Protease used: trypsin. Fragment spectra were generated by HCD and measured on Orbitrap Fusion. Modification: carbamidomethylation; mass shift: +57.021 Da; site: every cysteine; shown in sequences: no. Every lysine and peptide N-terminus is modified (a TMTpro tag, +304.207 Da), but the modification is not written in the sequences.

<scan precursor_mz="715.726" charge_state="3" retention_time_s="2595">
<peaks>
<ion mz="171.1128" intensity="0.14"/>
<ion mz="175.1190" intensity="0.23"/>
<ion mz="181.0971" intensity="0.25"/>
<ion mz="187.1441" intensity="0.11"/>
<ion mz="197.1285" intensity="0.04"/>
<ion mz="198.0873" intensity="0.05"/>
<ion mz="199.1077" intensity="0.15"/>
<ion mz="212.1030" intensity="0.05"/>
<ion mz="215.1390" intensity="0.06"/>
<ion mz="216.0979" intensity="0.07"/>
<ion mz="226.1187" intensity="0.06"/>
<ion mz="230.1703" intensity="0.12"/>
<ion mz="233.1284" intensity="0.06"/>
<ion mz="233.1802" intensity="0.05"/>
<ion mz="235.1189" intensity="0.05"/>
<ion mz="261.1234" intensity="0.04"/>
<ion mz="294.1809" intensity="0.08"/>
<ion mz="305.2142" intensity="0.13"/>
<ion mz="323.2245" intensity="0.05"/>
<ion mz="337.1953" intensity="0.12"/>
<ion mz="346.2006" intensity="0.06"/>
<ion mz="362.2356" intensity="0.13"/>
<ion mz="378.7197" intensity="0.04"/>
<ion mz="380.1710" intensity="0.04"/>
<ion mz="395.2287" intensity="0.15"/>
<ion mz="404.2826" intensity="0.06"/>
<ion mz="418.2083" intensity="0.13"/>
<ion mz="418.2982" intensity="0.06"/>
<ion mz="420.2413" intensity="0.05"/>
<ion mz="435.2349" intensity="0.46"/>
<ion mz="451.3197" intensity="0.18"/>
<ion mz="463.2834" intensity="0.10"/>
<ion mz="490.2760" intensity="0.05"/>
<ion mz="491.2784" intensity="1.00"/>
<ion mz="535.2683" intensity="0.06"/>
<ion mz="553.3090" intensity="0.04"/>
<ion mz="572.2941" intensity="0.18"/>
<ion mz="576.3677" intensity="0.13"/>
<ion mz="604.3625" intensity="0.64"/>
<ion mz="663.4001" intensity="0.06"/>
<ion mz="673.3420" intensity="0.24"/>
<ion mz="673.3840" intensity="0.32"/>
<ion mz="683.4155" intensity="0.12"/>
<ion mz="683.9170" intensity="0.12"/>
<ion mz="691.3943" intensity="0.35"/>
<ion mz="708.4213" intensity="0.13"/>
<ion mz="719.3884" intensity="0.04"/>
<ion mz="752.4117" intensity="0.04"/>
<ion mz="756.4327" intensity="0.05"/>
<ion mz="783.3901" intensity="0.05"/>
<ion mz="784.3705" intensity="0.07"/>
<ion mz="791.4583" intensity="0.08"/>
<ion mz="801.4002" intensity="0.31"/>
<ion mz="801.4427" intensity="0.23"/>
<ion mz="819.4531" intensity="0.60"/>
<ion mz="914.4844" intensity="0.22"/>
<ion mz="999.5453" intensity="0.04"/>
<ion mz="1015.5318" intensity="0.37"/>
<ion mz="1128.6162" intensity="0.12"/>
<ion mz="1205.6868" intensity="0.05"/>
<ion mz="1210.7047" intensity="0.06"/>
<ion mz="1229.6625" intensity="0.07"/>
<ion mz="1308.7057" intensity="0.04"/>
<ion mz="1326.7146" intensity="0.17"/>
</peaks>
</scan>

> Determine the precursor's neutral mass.
First m/z − 1.00728, then × 3: 2144.156 Da.

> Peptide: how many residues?
The peptide has 16 residues.

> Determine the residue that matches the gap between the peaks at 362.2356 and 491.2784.
The match is glutamate (E): gap 129.0428, residue mass 129.0426.

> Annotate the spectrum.
* 175.1190 = y(1)
* 435.2349 = y(3)
* 572.2941 = y(4)
* 673.3420 = y(5)
* 801.4002 = y(6)
* 914.4844 = y(7)
* 1015.5318 = y(8)
* 1128.6162 = y(9)
* 1229.6625 = y(10)
* 1326.7146 = y(11)
* 362.2356 = b(1)
* 491.2784 = b(2)
* 604.3625 = b(3)
* 691.3943 = b(4)
* 819.4531 = b(5)
* 418.2083 = y(3)-NH3
* 783.3901 = y(6)-H2O
* 784.3705 = y(6)-NH3
* 1308.7057 = y(11)-H2O
* 673.3840 = b(4)-H2O
* 801.4427 = b(5)-H2O
* 999.5453 = b(7)-H2O
* 463.2834 = a(2)
* 576.3677 = a(3)
* 663.4001 = a(4)
* 791.4583 = a(5)
* 171.1128 = internal-PT-CO
* 181.0971 = internal-PT-H2O
* 187.1441 = internal-TL-CO
* 197.1285 = internal-TL-H2O
* 198.0873 = internal-SQ-H2O
* 199.1077 = internal-PT
* 215.1390 = internal-TL
* 216.0979 = internal-SQ
* 226.1187 = internal-QP
* 233.1284 = internal-PY-CO
* 235.1189 = internal-HP
* 261.1234 = internal-PY
* 305.2142 = tag ion

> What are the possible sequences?
GELSQPTLTIQTHPYR
Assignment confidence: high, 99%
Lower-ranked matches: none in contention

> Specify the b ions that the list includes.
b1, b2, b3, b4 and b5.

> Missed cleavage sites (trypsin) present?
Zero.